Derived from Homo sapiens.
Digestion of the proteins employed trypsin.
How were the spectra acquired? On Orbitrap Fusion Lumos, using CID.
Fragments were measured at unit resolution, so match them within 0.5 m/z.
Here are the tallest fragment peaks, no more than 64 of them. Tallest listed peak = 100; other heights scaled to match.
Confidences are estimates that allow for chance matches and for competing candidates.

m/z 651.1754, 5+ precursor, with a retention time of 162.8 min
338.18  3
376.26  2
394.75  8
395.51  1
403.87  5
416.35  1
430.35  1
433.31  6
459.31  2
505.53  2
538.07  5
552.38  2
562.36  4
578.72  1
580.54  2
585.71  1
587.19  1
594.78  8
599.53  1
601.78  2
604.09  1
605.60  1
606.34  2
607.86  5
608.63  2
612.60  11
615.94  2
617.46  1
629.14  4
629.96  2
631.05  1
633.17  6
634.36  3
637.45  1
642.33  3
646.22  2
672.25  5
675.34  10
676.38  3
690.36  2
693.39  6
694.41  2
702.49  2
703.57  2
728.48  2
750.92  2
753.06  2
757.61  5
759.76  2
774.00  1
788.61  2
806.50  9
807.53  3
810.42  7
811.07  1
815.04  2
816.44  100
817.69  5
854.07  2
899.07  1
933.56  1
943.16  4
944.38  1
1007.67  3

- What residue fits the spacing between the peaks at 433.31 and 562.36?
  The residue mass of glutamate (E) is 129.04, which matches the gap of 129.05.

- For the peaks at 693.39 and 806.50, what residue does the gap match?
  Here the gap is 113.11, a match for leucine or isoleucine (L/I) with its residue mass of 113.08.

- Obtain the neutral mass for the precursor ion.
  3250.841 Da [(m/z − 1.00728) × 5].

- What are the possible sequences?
  1) [TMT6plex]-TGAFSIPVIQIVYETLK[TMT6plex]DQQEGK[TMT6plex] [0.99]

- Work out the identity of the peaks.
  {"b6-H2O^2": 394.75, "y2": 433.31, "y3": 562.36, "b5-H2O": 675.34, "b5-H2O+i": 676.38, "b5": 693.39, "b5+i": 694.41, "y8^2": 702.49, "b6": 806.50, "b6+i": 807.53, "y17^3": 816.44, "y10^2": 817.69}

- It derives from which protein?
  ATP-dependent RNA helicase DDX1 (DDX1, Q92499), residues 53 to 75.

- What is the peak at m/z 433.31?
  That's y2 at m/z 433.31, in other words the last 2 residues (GK), charge 1+.

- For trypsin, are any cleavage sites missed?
  n = 1; after K17.

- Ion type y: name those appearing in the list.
  y2, y3, y8, y10 and y17.